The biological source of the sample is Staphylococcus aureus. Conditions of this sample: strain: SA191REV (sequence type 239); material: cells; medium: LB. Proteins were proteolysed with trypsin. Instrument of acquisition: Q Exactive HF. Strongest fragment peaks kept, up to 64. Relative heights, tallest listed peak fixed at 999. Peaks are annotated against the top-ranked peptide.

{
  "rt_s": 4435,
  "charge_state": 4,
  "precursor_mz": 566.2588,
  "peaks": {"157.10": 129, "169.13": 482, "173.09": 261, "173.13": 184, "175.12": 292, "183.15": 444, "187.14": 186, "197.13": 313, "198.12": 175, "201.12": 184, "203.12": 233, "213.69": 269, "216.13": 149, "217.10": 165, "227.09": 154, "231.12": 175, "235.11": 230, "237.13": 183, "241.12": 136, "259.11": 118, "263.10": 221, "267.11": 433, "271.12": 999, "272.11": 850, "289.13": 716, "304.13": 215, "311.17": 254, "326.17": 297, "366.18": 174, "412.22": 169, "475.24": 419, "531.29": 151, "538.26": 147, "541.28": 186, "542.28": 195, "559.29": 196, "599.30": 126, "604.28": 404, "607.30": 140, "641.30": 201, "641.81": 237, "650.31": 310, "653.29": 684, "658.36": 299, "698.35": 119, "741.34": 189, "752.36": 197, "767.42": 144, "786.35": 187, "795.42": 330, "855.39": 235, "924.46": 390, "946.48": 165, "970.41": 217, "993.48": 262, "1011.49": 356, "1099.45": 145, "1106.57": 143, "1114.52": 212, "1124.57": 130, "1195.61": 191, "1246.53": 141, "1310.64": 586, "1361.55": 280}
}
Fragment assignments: y3 = 475.24, y4 = 604.28, y1 = 175.12, y10 = 1361.55, y6 = 855.39, y7 = 970.41, y5 = 741.34, y12²⁺ = 786.35, y8 = 1099.45, y9 = 1246.53, b2 = 157.10
Possible peptides: {"GVFDGSKPIDFEDNHEWNR": "very high, 99%"}
PTMs: none
Formula: C100H140N28O33
Error: -3.4 ppm
Matched intensity: 15%
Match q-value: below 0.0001
Precursor neutral mass: 2261.006 Da
Residues whose order the peaks leave open: G1-V2, F3-K7, P8-I9, W17-N18